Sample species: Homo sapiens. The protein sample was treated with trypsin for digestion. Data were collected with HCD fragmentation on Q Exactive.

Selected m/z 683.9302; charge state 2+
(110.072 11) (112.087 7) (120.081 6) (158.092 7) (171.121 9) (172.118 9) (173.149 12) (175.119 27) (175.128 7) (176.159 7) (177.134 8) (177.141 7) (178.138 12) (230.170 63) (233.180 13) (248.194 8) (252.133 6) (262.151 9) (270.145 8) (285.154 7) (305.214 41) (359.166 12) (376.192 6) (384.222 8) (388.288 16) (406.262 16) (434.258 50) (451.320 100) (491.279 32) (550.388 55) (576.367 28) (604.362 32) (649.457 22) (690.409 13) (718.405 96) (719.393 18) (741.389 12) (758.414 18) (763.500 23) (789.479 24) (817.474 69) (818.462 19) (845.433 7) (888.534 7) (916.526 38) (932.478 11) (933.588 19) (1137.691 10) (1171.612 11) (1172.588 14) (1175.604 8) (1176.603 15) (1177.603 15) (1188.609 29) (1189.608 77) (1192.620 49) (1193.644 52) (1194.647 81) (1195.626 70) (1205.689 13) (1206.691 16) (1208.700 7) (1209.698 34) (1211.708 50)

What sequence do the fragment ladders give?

The precursor ion (m/z 683.9302, charge 2+) has a neutral mass of 1365.846 Da.

y series read C-terminus first; origin at water plus a proton (19.018):
y1 451.320: +432.302 = K(+304.21)
y2 550.388: +99.068 = V
y3 649.457: +99.069 = V
y4 763.500: +114.043 = N
Remainder from the last y ion to MH+: 603.35 = perhaps L/I + W, after taking off the terminal +304.21 (order unknown)

b series, N-terminal end first, starting from the mass of a proton (1.007):
b1 434.258: +433.251 = E with the terminal +304.21
b2 491.279: +57.021 = G
b3 604.362: +113.083 = L/I
b4 718.405: +114.043 = N
b5 817.474: +99.069 = V
The gap from the last b ion to the whole peptide (MH+, less water) is 531.37, which corresponds to perhaps K(+304.21) + V (order unknown)

So the match is (+304.21)-EGLNVVK(+304.21), and its mass works out to 1365.848 Da. These steps cannot tell L from I.

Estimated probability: 99%
Peak assignments:
mz,ion
451.320,y1
718.405,b4
817.474,b5
550.388,y2
434.258,b1
305.214,whole tag
604.362,b3
491.279,b2
576.367,a3
789.479,a5
763.500,y4
649.457,y3
406.262,a1
690.409,a4
384.222,GLNV internal
285.154,GLN internal